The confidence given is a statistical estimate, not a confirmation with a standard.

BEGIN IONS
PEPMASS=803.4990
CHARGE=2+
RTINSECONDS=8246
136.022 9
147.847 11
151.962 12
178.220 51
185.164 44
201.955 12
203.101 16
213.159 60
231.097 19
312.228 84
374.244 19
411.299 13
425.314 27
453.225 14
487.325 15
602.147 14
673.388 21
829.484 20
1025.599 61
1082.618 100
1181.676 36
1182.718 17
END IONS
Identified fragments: y6 (673.388) | y8 +GV (829.484) | y10 +PV (1025.599) | y11 +G (1082.618) | y12 +V (1181.676) | b2 +LV (213.159) | b3 +V (312.228) | b4 +L (425.314) | a2 (185.164) | int VVLV (411.299)
What it could be:
1. LVVLVGPVGVGLNELK	90%
Modified residues: none
Calculated mass: 1604.9865 Da
Backbone bonds with an ion: 7 of 15
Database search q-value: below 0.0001
Protein match: MAGUK p55 subfamily member 7 (MPP7, Q5T2T1)
Position in protein: 370-385
Neutral mass: 1604.983 Da
Order not shown by the fragments: L1-V2, P7-V8, G9-V10, G11-K16

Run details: organism=Homo sapiens. Proteolysis: trypsin. Data were collected on Orbitrap Fusion Lumos.